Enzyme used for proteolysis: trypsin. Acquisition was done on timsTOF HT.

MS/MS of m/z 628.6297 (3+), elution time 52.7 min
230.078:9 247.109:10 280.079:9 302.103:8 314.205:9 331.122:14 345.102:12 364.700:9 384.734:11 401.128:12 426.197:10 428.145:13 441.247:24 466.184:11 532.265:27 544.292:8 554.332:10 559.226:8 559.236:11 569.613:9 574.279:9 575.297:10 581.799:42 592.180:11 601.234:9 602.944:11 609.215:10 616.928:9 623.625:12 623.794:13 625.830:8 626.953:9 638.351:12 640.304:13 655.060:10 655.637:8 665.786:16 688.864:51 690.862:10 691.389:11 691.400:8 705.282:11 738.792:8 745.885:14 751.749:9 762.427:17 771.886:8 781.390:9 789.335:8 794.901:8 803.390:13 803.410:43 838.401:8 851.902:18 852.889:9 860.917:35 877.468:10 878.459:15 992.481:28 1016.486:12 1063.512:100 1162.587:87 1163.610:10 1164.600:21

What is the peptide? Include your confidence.
YDN[Deamidated]NTLVADDAHLFFK 95%

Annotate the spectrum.
230.078 N[Deamidated]N internal
314.205 TLV internal
331.122 N[Deamidated]NT internal
345.102 DN[Deamidated]N internal
441.247 y3
532.265 y9++
554.332 y4
574.279 y15+++
581.799 y10++
592.180 b5-NH3
609.215 b5
638.351 y11++
665.786 b12++
688.864 y12++
691.389 y5
705.282 b6-NH3
745.885 y13++
762.427 y6
803.390 y14++
851.902 y15-H2O++
860.917 y15++
877.468 y7
992.481 y8
1063.512 y9
1162.587 y10